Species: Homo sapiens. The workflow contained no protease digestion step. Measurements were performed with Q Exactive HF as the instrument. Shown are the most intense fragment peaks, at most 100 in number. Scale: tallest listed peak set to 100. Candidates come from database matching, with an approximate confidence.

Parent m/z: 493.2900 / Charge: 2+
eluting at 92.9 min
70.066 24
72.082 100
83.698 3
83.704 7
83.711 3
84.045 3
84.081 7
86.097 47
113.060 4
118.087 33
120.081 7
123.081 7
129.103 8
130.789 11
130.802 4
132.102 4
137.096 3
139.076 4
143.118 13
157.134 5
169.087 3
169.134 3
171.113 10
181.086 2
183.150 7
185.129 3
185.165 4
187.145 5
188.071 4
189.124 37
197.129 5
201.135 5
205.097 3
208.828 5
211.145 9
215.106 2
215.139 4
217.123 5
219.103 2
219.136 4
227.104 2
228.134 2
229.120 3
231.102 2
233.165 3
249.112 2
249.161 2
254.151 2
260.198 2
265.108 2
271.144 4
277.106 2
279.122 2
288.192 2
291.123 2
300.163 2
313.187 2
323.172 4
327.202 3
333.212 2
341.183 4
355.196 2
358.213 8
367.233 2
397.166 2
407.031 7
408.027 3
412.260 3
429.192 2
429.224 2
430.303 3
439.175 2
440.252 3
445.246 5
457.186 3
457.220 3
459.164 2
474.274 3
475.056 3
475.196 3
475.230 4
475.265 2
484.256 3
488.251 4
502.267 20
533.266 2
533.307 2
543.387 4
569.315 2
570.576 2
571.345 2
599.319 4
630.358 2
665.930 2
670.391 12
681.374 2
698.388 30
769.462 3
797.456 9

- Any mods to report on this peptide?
  No modification to report.

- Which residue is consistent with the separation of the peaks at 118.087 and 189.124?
  Gap: 71.037 | Match: alanine (A) | Residue mass: 71.037

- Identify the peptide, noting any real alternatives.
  {"PLFSGPVVAV": "99%"}

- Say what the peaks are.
  70.066 [imm(P)], 72.082 [imm(V)], 86.097 [imm(L/I)], 118.087 [y1], 120.081 [imm(F)], 169.134 [internal PV-28], 171.113 [y2-18], 183.150 [a2], 189.124 [y2], 197.129 [internal PV], 211.145 [b2], 254.151 [internal GPV], 288.192 [y3], 341.183 [internal SGPV], 358.213 [b3], 367.233 [internal PVVA], 445.246 [b4], 474.274 [a5], 484.256 [b5-18], 502.267 [b5], 599.319 [b6], 670.391 [a7], 698.388 [b7], 769.462 [a8], 797.456 [b8]

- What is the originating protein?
  MAX gene-associated protein (MGA, Q8IWI9), residues 2610 to 2619.

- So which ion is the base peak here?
  m/z 72.082, ion imm(V), the immonium ion of valine.

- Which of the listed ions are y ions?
  y1, y2 and y3.